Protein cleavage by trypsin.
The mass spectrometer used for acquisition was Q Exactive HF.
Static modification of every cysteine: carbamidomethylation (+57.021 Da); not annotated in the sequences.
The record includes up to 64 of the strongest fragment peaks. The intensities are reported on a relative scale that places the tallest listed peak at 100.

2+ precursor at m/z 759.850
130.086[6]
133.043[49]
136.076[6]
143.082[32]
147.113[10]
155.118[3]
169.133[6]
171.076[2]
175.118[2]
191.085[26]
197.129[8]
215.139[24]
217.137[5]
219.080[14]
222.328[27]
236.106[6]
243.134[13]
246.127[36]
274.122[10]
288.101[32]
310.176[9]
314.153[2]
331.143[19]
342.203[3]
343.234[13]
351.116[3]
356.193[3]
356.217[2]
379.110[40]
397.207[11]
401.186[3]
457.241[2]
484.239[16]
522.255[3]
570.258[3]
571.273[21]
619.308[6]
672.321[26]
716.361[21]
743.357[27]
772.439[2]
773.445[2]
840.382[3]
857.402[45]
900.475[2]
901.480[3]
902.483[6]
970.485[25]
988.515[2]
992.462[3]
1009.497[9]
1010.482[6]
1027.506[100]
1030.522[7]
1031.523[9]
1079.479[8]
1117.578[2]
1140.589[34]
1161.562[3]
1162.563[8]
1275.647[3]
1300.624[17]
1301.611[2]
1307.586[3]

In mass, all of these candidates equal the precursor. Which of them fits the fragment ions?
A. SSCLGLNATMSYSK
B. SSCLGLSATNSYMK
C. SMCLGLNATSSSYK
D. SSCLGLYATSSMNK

C. Matched ions (b and y): 3 for A, 1 for B, 14 for C and 1 for D.

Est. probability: 99%
Peak identities:
- 130.09: y1-NH3
- 133.04: imm. C(cam)
- 136.08: imm. Y
- 147.11: y1
- 191.09: a2
- 219.08: b2
- 246.13: internal-CL-CO
- 274.12: internal-CL
- 310.18: y2
- 331.14: internal-CLG
- 351.12: a3
- 356.19: internal-GLNA
- 379.11: b3
- 397.21: y3
- 484.24: y4
- 571.27: y5
- 672.32: y6
- 743.36: y7
- 840.38: y8-NH3
- 857.40: y8
- 970.49: y9
- 1009.50: y10-H2O
- 1010.48: y10-NH3
- 1027.51: y10
- 1140.59: y11
- 1300.62: y12